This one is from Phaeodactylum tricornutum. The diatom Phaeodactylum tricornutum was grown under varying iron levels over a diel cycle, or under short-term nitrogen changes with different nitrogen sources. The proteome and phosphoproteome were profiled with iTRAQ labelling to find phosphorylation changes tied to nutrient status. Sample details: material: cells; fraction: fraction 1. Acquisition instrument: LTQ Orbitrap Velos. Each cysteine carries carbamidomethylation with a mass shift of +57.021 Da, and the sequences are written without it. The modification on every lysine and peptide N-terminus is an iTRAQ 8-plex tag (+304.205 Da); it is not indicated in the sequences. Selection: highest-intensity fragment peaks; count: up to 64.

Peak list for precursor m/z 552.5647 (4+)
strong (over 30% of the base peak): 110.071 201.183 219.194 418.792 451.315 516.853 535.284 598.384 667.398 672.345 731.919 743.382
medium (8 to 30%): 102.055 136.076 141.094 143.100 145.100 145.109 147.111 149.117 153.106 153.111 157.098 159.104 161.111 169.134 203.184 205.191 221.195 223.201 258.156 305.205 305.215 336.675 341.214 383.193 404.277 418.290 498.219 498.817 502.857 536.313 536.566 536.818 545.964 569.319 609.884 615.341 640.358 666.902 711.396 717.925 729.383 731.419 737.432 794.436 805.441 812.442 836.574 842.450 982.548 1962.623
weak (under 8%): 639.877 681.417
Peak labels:
mz,ion
102.055,immonium E
305.215,tag ion
383.193,internal PVAD
404.277,b1
418.792,b2^2+
451.315,y1
498.219,internal PVADD
516.853,b4^2+
536.566,parent-CH4SO^4+
536.818,parent-CH4SO^4+ isotope
598.384,y2
609.884,b6^2+
667.398,b7^2+
681.417,y3-CH4SO
731.919,b8^2+
805.441,b9^2+
836.574,b2
Sequence: VKPVADDEM[Oxidation]FK
Confidence: confident, 99%
Formula: C78[13C]21H163N22[15N]3O28S; Bonds covered: 8 of 10; Neutral mass: 2206.230 Da; Order not shown by the fragments: P3-V4, A5-D6